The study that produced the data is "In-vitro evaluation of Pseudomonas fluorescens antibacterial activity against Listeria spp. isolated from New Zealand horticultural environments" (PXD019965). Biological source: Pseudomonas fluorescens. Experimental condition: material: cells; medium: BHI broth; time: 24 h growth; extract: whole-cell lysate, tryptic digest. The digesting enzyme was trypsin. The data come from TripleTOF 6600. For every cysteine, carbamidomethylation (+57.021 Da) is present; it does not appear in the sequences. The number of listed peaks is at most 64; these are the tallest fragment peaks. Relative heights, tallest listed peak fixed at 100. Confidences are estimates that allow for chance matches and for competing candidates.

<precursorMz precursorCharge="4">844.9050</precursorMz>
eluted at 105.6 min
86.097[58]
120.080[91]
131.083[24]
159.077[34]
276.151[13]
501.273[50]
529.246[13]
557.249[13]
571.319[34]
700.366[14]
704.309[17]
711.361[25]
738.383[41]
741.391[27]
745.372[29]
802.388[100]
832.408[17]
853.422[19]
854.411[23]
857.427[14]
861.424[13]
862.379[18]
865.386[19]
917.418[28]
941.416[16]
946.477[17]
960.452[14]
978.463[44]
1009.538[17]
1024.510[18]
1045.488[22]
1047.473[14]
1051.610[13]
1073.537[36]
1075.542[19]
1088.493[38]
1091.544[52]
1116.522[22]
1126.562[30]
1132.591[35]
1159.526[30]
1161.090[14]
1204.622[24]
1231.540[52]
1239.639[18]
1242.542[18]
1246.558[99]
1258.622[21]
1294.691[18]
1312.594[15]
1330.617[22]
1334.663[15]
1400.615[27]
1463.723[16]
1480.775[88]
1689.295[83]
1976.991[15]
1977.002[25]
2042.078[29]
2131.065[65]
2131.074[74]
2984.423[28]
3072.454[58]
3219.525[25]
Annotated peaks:
m/z 1480.775: y12+
m/z 1976.991: y17+
m/z 2131.065: y19+ +PG
m/z 946.477: y26+++
m/z 2984.423: y27+ +F
m/z 1024.510: y28+++ +S
m/z 1073.537: y29+++ +F
m/z 159.077: b2+ +SA
m/z 862.379: b8+
m/z 1088.493: b10+ +PE
m/z 1159.526: b11+ +A
m/z 1246.558: b12+ +S
m/z 1400.615: b14+ +PG
m/z 1463.723: y12-NH3+
m/z 941.416: b9-H2O+
m/z 1045.488: b21-NH3++
m/z 131.083: a2+
m/z 86.097: L/I immonium
m/z 120.080: F immonium
Best match: SAFSFQGHPEASPGPNDVAPLFDRFINEMAK 90%
Calculated monoisotopic mass: 3375.5983 Da | Error: -2.2 ppm | Backbone bonds with an ion: 10 of 30 | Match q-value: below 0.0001 | Precursor neutral mass: 3375.591 Da | Order not shown by the fragments: S1-A2, Q6-H8, P9-E10, P13-G14, P15-A19, P20-K31